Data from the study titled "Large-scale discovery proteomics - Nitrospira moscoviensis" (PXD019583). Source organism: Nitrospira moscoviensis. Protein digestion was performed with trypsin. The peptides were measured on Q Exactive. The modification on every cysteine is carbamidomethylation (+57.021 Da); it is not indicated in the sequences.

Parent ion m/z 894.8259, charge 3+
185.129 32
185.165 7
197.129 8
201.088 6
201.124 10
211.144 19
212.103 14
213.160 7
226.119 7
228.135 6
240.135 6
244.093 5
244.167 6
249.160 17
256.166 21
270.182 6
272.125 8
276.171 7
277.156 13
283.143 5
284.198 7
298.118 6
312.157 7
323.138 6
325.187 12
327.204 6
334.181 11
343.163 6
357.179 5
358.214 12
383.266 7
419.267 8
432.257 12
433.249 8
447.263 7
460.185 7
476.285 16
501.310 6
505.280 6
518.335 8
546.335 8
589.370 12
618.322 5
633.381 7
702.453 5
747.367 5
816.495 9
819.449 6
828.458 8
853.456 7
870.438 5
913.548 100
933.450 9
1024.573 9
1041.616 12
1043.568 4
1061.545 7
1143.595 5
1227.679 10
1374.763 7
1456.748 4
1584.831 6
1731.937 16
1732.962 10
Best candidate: ALAAEYGFKPLFFWQPNLLSLTR
Certainty: almost certain
Theoretical neutral mass: 2681.4370 Da; Error: +7.0 ppm; Share of listed intensity explained: 53%; Cleavages seen: 12 of 22; Source protein: SGNH hydrolase-type esterase domain-containing protein (NITMOv2_0347, A0A0K2G773); Position in protein: 280-302; Protein's organism: Nitrospira moscoviensis
Assignments: 185.13: b2 | 201.09: int AE | 201.12: int LS | 211.14: int PL | 212.10: int PN | 226.12: int QP | 228.14: int NL | 256.17: b3 | 272.13: int AAE | 276.17: y2 | 325.19: int PNL | 327.20: b4 | 358.21: int PLF | 476.29: y4 | 505.28: int PLFF | 589.37: y5 | 702.45: y6 | 816.50: y7 | 913.55: y8 | 1024.57: y9-NH3 | 1041.62: y9 | 1227.68: y10 | 1374.76: y11